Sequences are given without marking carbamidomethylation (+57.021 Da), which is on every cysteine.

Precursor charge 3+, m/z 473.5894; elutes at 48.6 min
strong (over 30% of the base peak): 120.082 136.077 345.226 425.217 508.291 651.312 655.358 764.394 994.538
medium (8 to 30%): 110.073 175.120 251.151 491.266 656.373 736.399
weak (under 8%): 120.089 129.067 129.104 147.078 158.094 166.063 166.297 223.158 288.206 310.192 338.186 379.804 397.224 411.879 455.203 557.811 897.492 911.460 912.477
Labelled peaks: 175.120 = y(1)+, 288.206 = y(2)+, 345.226 = y(3)+, 508.291 = y(4)+, 655.358 = y(5)+, 897.492 = y(7)+, 994.538 = y(8)+, 425.217 = b(4)+, 651.312 = b(6)+, 764.394 = b(7)+, 911.460 = b(8)+, 158.094 = y(1)-NH3+, 491.266 = y(4)-NH3+, 147.078 = a(2)+, 397.224 = a(4)+, 736.399 = a(7)+, 223.158 = internal-LH-CO, 251.151 = internal-LH, 338.186 = internal-SLH, 110.073 = imm H, 120.082 = imm F, 136.077 = imm Y
Best candidate: SSLHPELFYGLR
Match confidence: 0.99
Could also be: none close
Formula: C66H99N17O18
Monoisotopic mass: 1417.7354 Da
Matched intensity: 91%
Protein: Leucine-rich repeat transmembrane neuronal protein 2 (LRRTM2, O43300)
Taxon: Homo sapiens
Neutral mass: 1417.746 Da

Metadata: Material from Homo sapiens was analysed. Peptide fragmentation: HCD.